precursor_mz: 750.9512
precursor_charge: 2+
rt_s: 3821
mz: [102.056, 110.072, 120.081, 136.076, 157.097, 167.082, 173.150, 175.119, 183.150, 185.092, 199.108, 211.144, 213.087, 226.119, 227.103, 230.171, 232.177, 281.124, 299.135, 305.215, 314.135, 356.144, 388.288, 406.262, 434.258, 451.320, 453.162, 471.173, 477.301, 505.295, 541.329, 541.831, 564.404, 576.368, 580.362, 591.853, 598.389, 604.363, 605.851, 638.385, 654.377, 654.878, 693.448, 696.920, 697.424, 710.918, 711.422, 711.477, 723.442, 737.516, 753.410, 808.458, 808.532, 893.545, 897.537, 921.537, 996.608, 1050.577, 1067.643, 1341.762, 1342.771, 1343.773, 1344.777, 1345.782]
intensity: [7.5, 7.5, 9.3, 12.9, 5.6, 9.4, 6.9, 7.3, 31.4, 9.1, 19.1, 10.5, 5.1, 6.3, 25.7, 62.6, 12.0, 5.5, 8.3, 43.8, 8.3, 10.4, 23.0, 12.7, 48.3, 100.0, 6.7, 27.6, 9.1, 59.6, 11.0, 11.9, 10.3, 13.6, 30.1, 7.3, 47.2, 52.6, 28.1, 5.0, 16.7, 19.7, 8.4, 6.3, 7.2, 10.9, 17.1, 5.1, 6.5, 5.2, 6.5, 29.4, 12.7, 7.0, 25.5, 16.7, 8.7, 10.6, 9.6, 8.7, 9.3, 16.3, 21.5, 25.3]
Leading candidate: [TMTpro]-EAVFGIEK[TMTpro]
ID confidence: very strong, 99%
Mods: a TMTpro tag on the N-terminus and a TMTpro tag on K8
Theoretical neutral mass: 1499.8845 Da
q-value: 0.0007
Order not shown by the fragments: F4-G5
Fragment ions:
102.056 → immonium E
120.081 → immonium F
305.215 → intact tag
406.262 → a1
434.258 → b1
451.320 → y1
477.301 → a2
505.295 → b2
576.368 → a3
580.362 → y2
604.363 → b3
693.448 → y3
808.458 → b5
893.545 → a6
897.537 → y5
921.537 → b6
996.608 → y6
1050.577 → b7
1067.643 → y7

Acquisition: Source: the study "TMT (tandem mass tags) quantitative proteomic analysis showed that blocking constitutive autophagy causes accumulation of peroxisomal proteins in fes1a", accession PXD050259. The biological source of the sample is Arabidopsis thaliana. Conditions of this sample: material: seedlings; medium: MS solid medium. enzyme=trypsin. Instrument: Q Exactive HF, HCD.